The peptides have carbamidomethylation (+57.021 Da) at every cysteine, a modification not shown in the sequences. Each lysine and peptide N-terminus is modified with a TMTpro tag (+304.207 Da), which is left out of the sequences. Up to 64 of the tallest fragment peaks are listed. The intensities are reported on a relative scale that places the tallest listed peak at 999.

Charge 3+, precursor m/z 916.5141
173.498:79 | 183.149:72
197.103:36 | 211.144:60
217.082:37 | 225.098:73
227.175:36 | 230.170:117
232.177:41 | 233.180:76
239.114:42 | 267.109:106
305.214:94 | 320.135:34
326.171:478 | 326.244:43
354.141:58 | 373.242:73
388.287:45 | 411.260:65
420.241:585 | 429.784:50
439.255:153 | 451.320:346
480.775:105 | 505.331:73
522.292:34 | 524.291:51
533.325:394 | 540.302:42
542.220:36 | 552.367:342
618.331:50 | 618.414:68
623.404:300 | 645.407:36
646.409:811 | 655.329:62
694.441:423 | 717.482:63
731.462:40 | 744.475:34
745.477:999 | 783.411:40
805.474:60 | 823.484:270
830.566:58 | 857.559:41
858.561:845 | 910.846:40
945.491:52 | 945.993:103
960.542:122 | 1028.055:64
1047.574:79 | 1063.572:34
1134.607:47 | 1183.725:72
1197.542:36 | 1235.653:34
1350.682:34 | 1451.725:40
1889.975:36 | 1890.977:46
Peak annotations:
451.320  y1+
552.367  y2+
623.404  y3+
694.441  y4+
823.484  y5+
960.542  y6+
480.775  y6++
1047.574  y7+
524.291  y7++
1134.607  y8+
1235.653  y9+
618.331  y9++
1350.682  y10+
1451.725  y11+
1889.975  y15+
945.491  y15++
420.241  b1+
533.325  b2+
646.409  b3+
745.477  b4+
858.561  b5+
1183.725  b8+
805.474  y5-H2O+
505.331  a2+
618.414  a3+
717.482  a4+
830.566  a5+
910.846  p-NH3+++
183.149  internal-LP-CO
197.103  internal-SH-CO
211.144  internal-LP
217.082  internal-TD
225.098  internal-SH
227.175  internal-IL
239.114  internal-HE-CO
267.109  internal-HE
326.171  internal-PLD
326.244  internal-ILV
354.141  internal-SHE
439.255  internal-LPLD
540.302  internal-PLDLT
655.329  internal-PLDLTD
305.214  whole tag
945.993  y15++ M+1
1890.977  y15+ M+1
Ranked matches:
  DILVLPLDLTDTSSHEAATK (0.99)
Elemental formula: C109[13C]14H205N25[15N]4O40
Theoretical neutral mass: 2746.5250 Da
Protein match: Dehydrogenase/reductase 7 (Dhrs7, D4A0T8)
Species: Rattus norvegicus
Residues whose order the peaks leave open: P6-D8

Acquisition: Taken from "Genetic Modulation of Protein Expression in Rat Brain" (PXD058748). Derived from Rattus norvegicus. Sample conditions: material: whole brain. Digestion protease: trypsin. Tandem mass spectra were obtained on Orbitrap Fusion by means of HCD fragmentation.